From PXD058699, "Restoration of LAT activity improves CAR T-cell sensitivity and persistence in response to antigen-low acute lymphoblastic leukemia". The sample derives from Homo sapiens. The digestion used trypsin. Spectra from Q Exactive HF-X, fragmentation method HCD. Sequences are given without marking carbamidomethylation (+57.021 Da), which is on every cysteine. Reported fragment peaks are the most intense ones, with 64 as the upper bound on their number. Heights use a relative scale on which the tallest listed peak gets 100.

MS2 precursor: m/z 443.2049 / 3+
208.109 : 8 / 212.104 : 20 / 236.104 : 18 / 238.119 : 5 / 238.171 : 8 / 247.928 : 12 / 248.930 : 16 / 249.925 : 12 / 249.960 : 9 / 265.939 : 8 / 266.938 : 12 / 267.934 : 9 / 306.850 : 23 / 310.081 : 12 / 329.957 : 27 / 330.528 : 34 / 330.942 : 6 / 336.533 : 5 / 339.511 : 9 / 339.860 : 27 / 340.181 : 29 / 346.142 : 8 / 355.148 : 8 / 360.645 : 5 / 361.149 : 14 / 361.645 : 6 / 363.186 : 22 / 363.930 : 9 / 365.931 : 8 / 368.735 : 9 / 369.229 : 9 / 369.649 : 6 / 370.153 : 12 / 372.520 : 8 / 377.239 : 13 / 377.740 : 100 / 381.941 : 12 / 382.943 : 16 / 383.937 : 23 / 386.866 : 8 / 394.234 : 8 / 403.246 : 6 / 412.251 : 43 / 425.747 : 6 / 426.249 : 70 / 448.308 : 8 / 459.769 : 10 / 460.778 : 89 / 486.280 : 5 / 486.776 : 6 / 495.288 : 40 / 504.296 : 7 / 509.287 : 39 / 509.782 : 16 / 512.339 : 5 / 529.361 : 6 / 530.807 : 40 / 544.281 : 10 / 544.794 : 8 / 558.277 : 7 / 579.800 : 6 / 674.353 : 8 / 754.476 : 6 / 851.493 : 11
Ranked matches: {"AAS(ph)PS(ph)PQSVR(+6)R(+6)": "very high, 99%"}
Elemental formula: C35[13C]12H84N18O22P2
Matched intensity: 32%
Protein: Serine/arginine repetitive matrix protein 1 (SRRM1, Q8IYB3)
Organism: Homo sapiens
Ion assignments: b3-H3PO4+ 212.10, b3+ 310.08, y8+++ 340.18, y6-H2O++ 368.74, y6-NH3++ 369.23, y6++ 377.74, y7-H3PO4++ 412.25, y8-H3PO4++ 460.78, y4-NH3+ 512.34, y4+ 529.36, y9-H3PO4++ 544.28, y10-H3PO4++ 579.80, y6+ 754.48